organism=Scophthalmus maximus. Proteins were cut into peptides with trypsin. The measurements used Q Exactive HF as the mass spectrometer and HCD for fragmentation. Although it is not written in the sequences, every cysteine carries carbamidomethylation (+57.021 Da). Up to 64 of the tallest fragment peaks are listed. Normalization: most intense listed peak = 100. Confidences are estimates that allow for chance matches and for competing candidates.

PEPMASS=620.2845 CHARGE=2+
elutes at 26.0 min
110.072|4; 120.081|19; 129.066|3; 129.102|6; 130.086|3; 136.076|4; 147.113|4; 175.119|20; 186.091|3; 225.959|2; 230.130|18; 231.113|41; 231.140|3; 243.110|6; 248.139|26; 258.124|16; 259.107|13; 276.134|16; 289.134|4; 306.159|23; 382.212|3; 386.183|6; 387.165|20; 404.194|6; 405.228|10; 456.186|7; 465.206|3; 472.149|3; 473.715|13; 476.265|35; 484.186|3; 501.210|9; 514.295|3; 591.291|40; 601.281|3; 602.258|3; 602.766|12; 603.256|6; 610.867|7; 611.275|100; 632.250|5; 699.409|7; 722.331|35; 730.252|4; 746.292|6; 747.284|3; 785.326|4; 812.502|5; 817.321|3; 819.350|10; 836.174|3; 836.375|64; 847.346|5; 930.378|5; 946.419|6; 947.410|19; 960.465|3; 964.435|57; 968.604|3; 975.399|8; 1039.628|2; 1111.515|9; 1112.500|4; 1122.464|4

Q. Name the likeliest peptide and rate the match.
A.
1. QFQNMDAVMR (99%)

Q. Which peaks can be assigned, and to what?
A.
mz,ion
120.081,Imm-F
175.119,y1
243.110,internal-QN
248.139,a2
258.124,b2-H2O
259.107,b2-NH3
276.134,b2
289.134,y2-NH3
306.159,y2
386.183,b3-H2O
387.165,b3-NH3
404.194,b3
405.228,y3
473.715,y8-H2O++
476.265,y4
501.210,b4-NH3
591.291,y5
611.275,parent-H2O++
632.250,b5-NH3
722.331,y6
746.292,b6-H2O
747.284,b6-NH3
819.350,y7-NH3
836.375,y7
946.419,y8-H2O
947.410,y8-NH3
964.435,y8

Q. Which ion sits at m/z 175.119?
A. m/z 175.119 is labelled y1, which refers to the last residue (R), charge 1+.

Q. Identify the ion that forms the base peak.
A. The signal at m/z 611.275 is annotated parent-H2O++: the whole peptide after loss of water.

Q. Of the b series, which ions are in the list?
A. b2 and b3.

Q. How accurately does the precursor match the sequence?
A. Expected m/z 620.2841; deviation +0.7 ppm.